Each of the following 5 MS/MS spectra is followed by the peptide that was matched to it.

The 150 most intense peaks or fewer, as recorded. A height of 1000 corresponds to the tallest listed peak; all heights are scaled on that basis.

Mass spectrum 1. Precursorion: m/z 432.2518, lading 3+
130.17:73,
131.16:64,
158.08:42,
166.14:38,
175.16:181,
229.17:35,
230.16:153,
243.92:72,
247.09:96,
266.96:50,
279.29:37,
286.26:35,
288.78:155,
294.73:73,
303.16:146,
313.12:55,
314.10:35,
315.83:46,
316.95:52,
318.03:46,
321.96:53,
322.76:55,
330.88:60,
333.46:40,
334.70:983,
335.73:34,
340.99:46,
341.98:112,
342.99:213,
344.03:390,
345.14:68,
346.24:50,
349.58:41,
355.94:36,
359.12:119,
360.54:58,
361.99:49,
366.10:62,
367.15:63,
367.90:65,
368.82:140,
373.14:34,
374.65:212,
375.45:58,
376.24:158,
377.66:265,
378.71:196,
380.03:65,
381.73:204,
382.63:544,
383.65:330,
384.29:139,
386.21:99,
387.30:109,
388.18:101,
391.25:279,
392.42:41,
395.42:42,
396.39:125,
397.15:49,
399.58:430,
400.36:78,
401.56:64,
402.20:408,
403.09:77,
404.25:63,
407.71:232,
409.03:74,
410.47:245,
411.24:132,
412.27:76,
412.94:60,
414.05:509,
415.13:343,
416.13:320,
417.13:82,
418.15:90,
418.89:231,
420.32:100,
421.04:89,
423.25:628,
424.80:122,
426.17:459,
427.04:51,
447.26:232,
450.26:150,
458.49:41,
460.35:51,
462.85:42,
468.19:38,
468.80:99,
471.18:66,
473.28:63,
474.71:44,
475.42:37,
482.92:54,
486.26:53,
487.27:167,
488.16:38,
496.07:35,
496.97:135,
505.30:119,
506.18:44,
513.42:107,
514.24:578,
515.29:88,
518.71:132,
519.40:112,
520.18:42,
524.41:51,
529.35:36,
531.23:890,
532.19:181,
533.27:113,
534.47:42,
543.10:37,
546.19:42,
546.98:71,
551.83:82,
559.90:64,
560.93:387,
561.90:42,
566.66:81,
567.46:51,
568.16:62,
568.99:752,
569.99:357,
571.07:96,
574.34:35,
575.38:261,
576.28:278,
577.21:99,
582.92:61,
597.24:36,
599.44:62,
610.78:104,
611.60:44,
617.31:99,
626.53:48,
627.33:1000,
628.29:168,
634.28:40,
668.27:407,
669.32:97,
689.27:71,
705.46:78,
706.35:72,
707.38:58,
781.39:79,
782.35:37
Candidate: [TMT6plex]-NAVIHEVQR (confidence 0.99)
Modifications: a TMT 6/10/11-plex tag on the N-terminus
Error: -1.6 ppm
Backbone bonds with an ion: 7 of 8
Specificity: one end was not made by the enzyme
Ion assignments: 175.16 (y1) | 303.16 (y2) | 334.70 (y5²⁺) | 344.03 (b1) | 382.63 (b5²⁺) | 391.25 (y6²⁺) | 402.20 (y3) | 403.09 (y3 isotope) | 426.17 (p-H2O³⁺) | 447.26 (b6²⁺) | 486.26 (a3) | 496.97 (b7²⁺) | 514.24 (b3) | 515.29 (b3 isotope) | 531.23 (y4) | 532.19 (y4 isotope) | 560.93 (b8²⁺) | 627.33 (b4) | 628.29 (b4 isotope) | 668.27 (y5) | 669.32 (y5 isotope) | 781.39 (y6) | 782.35 (y6 isotope)

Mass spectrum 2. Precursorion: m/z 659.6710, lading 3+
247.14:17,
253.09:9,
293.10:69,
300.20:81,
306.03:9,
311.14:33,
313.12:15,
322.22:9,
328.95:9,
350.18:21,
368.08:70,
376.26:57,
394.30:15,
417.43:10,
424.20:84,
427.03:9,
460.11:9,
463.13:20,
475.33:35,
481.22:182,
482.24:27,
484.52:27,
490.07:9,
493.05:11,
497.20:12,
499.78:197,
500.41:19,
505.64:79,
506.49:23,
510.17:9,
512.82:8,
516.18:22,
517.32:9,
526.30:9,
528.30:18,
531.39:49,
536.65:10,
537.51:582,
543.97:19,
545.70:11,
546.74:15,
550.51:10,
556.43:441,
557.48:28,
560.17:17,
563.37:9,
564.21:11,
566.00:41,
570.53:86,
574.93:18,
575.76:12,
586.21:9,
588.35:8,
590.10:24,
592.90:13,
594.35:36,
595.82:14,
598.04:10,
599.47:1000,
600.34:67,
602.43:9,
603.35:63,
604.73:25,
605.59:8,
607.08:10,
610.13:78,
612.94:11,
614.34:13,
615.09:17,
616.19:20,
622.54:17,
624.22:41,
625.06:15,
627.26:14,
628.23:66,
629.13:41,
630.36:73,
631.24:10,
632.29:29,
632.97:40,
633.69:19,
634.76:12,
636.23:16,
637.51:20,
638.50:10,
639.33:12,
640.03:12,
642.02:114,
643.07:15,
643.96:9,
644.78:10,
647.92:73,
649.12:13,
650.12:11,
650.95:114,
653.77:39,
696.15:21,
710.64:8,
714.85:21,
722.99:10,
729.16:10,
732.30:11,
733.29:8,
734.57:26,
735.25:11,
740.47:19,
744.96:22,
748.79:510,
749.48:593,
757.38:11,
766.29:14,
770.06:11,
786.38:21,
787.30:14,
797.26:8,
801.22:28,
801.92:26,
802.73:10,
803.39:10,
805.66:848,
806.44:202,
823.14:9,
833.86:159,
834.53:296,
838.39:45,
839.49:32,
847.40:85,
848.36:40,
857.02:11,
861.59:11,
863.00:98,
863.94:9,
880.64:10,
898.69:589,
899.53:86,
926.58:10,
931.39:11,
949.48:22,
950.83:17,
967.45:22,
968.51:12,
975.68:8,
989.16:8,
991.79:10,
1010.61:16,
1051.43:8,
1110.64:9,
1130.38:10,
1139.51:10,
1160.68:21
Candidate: [TMT6plex]-TNC[Carbamidomethyl]ELYEK[TMT6plex]LGEY (confidence 0.99)
Modifications: a TMT 6/10/11-plex tag on the N-terminus, carbamidomethylation on C3 and a TMT 6/10/11-plex tag on K8
Error: -2.8 ppm
Backbone bonds with an ion: 7 of 11
Specificity: one end was not made by the enzyme
Ion assignments: 293.10 (y2-H2O) | 311.14 (y2) | 350.18 (y3-H2O) | 368.08 (y3) | 424.20 (b5²⁺) | 481.22 (y4) | 482.24 (y4 isotope) | 484.52 (y6²⁺) | 566.00 (y7²⁺) | 570.53 (b7²⁺) | 748.79 (b8²⁺) | 805.66 (b9²⁺) | 833.86 (b10²⁺) | 838.39 (y5) | 847.40 (b5) | 848.36 (b5 isotope) | 898.69 (b11²⁺) | 967.45 (y6) | 968.51 (y6 isotope)

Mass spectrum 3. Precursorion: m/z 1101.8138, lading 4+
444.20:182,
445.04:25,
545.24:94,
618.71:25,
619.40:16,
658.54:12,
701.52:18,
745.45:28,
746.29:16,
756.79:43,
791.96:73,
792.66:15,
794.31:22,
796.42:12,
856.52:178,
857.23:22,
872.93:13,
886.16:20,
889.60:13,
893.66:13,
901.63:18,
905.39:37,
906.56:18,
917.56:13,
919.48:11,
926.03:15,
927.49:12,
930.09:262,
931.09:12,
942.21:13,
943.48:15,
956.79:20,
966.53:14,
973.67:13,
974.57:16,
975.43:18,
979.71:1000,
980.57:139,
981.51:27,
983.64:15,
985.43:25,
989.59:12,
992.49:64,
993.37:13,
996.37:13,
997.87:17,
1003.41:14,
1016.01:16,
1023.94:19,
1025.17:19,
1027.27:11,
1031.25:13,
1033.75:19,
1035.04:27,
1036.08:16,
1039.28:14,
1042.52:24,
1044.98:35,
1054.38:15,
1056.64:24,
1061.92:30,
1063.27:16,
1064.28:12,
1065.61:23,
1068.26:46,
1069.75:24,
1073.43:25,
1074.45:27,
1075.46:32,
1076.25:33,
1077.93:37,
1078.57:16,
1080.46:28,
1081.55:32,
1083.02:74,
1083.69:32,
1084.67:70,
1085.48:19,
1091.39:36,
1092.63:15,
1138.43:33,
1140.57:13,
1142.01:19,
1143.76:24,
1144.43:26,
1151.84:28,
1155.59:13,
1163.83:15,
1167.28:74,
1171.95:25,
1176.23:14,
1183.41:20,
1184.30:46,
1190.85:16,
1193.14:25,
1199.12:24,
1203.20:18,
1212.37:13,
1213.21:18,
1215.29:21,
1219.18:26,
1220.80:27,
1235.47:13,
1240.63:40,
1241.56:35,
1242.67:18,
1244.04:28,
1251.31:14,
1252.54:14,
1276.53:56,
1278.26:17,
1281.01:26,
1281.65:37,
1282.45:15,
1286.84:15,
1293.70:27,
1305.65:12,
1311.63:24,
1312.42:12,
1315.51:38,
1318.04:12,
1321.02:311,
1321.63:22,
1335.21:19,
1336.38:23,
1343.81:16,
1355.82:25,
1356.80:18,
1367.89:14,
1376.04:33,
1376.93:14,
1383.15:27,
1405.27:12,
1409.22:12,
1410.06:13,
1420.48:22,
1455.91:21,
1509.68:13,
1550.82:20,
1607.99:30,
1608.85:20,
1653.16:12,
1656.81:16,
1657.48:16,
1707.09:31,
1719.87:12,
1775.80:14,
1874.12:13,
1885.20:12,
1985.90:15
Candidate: [TMT6plex]-QPRPQEAAEFQAEFVPIAQLAAESDFIVVSC[Carbamidomethyl]SLTPATR selected as M+1 (confidence 0.95)
Modifications: a TMT 6/10/11-plex tag on the N-terminus and carbamidomethylation on C31
Backbone bonds with an ion: 14 of 37
Ion assignments: 444.20 (y4) | 445.04 (y4 isotope) | 545.24 (y5) | 745.45 (y7) | 746.29 (y7 isotope) | 791.96 (b12²⁺) | 856.52 (b13²⁺) | 905.39 (y8) | 906.56 (y8 isotope) | 930.09 (b14²⁺) | 979.71 (b15²⁺) | 992.49 (y9) | 993.37 (y9 isotope) | 1083.02 (y20²⁺) | 1084.67 (b17²⁺) | 1184.30 (b19²⁺) | 1240.63 (b20²⁺) | 1311.63 (b22²⁺) | 1321.02 (b34³⁺)

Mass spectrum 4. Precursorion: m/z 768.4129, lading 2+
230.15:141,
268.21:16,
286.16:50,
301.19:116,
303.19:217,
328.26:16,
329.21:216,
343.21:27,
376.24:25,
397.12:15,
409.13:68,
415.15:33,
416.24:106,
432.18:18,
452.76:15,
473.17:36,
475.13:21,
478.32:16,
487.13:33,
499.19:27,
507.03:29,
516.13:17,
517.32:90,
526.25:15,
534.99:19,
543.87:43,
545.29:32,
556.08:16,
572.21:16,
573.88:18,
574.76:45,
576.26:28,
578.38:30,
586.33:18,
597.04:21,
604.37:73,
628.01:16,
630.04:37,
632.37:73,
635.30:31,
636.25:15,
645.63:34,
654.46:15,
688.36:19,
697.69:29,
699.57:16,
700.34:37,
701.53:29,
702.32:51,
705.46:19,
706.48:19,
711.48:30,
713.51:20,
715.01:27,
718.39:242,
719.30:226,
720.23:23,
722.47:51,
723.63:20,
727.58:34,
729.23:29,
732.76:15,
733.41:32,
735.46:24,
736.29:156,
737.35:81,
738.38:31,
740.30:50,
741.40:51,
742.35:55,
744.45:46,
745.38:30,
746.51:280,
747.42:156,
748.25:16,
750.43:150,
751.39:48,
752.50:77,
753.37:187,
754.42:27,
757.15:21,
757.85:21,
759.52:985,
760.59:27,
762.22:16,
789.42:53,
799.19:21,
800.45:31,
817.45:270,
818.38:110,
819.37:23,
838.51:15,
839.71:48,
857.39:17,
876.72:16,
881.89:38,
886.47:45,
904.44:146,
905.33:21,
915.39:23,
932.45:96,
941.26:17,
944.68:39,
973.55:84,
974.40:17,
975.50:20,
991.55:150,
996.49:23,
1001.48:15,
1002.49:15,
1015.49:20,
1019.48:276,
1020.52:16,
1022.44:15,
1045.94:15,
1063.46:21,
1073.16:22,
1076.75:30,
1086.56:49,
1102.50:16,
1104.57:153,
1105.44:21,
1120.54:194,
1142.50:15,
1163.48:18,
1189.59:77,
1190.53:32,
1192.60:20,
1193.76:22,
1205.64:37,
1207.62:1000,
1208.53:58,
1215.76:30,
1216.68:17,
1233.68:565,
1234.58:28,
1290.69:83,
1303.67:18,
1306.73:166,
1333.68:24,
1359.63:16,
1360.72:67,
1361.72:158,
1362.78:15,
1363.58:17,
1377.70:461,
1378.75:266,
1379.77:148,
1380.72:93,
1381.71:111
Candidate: [TMT6plex]-VSTSNVSSLEGAR (confidence 0.99)
Modifications: a TMT 6/10/11-plex tag on the N-terminus
Error: -2.7 ppm
Backbone bonds with an ion: 12 of 12
Specificity: one end was not made by the enzyme
Ion assignments: 286.16 (y3-NH3) | 301.19 (a1) | 303.19 (y3) | 329.21 (b1) | 415.15 (y4-NH3) | 416.24 (b2) | 517.32 (b3) | 545.29 (y5) | 576.26 (a4) | 604.37 (b4) | 632.37 (y6) | 700.34 (b5-H2O) | 702.32 (y7-NH3) | 718.39 (b5) | 759.52 (p-H2O²⁺) | 789.42 (a6) | 817.45 (b6) | 818.38 (y8) | 819.37 (y8 isotope) | 886.47 (b7-H2O) | 904.44 (b7) | 905.33 (b7 isotope) | 932.45 (y9) | 973.55 (b8-H2O) | 991.55 (b8) | 1019.48 (y10) | 1020.52 (y10 isotope) | 1086.56 (b9-H2O) | 1104.57 (b9) | 1105.44 (b9 isotope) | 1120.54 (y11) | 1189.59 (y12-H2O) | 1205.64 (a10) | 1207.62 (y12) | 1208.53 (y12 isotope) | 1233.68 (b10) | 1234.58 (b10 isotope) | 1290.69 (b11) | 1333.68 (a12) | 1361.72 (b12) | 1362.78 (b12 isotope)

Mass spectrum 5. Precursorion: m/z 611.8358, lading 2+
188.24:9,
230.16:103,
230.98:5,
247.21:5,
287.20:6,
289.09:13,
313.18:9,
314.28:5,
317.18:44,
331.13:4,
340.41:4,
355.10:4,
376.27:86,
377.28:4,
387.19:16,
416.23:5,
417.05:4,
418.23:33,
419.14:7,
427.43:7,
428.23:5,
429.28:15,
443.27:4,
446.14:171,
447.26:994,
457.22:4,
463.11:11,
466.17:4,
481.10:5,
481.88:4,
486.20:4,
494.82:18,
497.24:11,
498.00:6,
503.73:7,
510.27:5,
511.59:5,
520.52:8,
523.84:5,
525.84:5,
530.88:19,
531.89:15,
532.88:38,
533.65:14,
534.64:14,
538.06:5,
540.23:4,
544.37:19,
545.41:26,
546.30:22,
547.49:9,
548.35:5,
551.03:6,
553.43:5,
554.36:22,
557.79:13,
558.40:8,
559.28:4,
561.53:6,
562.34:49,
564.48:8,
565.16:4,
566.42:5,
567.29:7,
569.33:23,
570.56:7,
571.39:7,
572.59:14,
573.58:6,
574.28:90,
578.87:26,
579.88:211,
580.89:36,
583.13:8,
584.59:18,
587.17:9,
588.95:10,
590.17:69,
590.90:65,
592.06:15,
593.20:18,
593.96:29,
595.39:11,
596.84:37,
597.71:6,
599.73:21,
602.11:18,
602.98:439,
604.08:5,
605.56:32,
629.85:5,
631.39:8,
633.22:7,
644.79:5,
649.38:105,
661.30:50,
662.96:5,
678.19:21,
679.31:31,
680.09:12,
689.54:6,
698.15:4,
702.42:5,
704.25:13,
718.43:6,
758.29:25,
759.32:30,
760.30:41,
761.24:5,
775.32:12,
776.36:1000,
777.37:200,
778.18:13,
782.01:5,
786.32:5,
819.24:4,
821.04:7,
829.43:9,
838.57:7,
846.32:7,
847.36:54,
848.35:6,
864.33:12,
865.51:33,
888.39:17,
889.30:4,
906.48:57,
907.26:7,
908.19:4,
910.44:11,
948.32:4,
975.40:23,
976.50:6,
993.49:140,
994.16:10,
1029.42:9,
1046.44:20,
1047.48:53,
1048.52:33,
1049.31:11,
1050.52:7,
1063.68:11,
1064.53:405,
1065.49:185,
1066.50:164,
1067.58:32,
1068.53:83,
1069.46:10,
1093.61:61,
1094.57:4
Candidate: [TMT6plex]-SEQSDAK[TMT6plex] (confidence 0.99)
Modifications: a TMT 6/10/11-plex tag on the N-terminus and a TMT 6/10/11-plex tag on K7
Error: -3.0 ppm
Backbone bonds with an ion: 6 of 6
Specificity: one end was not made by the enzyme
Ion assignments: 317.18 (b1) | 376.27 (y1) | 377.28 (y1 isotope) | 418.23 (a2) | 446.14 (b2) | 447.26 (y2) | 562.34 (y3) | 574.28 (b3) | 602.98 (p-H2O²⁺) | 649.38 (y4) | 661.30 (b4) | 758.29 (b5-H2O) | 760.30 (y5-NH3) | 761.24 (y5-NH3 isotope) | 776.36 (b5) | 777.37 (y5) | 778.18 (y5 isotope) | 847.36 (b6) | 848.35 (b6 isotope) | 906.48 (y6)

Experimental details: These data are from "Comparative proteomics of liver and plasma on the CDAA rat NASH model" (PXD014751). Species sampled: Rattus norvegicus. Sample conditions: strain: Han Wistar (RjHan:WI); time: 12 weeks on diet; diet: CDAA and CSAA animals mixed in one TMT plex. Cleaved with trypsin. Spectra from Orbitrap Fusion Lumos, fragmentation method CID. Low-resolution MS/MS; allow 0.5 m/z on fragment masses.